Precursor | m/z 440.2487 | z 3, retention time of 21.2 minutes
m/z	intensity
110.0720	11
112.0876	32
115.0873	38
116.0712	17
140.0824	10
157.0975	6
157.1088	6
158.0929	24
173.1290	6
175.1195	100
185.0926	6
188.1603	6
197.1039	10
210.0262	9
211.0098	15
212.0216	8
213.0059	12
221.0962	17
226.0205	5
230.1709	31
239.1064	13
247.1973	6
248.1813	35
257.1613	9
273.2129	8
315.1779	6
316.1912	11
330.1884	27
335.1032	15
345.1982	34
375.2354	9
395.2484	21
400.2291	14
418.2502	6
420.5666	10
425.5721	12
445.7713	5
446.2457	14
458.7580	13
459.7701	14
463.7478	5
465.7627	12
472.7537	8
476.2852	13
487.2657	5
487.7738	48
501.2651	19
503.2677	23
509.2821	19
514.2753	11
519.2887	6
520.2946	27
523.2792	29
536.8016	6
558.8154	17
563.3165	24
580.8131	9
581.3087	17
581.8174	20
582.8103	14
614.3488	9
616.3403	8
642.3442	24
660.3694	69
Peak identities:
175.1195: y1 +R
375.2354: y3 +TV
476.2852: y4 +T
563.3165: y5 +S
660.3694: y6 +P
487.7738: y9 2+ +TGR
345.1982: b1 +(tmt)-D
446.2457: b2 +T
503.2677: b3 +G
330.1884: b4 2+ +R
472.7537: b7 2+ +PST
523.2792: b8 2+ +T
157.1088: y1-H2O
158.0929: y1-NH3
257.1613: y2-NH3
400.2291: y7-NH3 2+
642.3442: b4-NH3
463.7478: b7-H2O 2+
514.2753: b8-H2O 2+
418.2502: a2
157.0975: internal PS-CO
185.0926: internal PS
315.1779: internal TGR
112.0876: imm R-NH3
230.1709: cleaved tag
First choice: (tmt)-DTGRPSTTVR
Assignment confidence: near certain, 99%
Next best: none
Mods: a TMT 6/10/11-plex tag on the N-terminus
Error: +3.0 ppm
Intensity explained: 53%
Bonds covered: 9 of 9
Source protein: Desmoglein-1 (DSG1, Q02413)
Protein positions: 413-422
Organism: Homo sapiens
Precursor neutral mass: 1317.724 Da
Peptide ends: one end was not made by the enzyme
Order not fixed by the main ion series: none

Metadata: The sample comes from Mus musculus. Conditions of this sample: material: pancreatic islets; extract: acyl-RAC palmitoylated protein enrichment. Digestion: trypsin. Spectra from Q Exactive HF.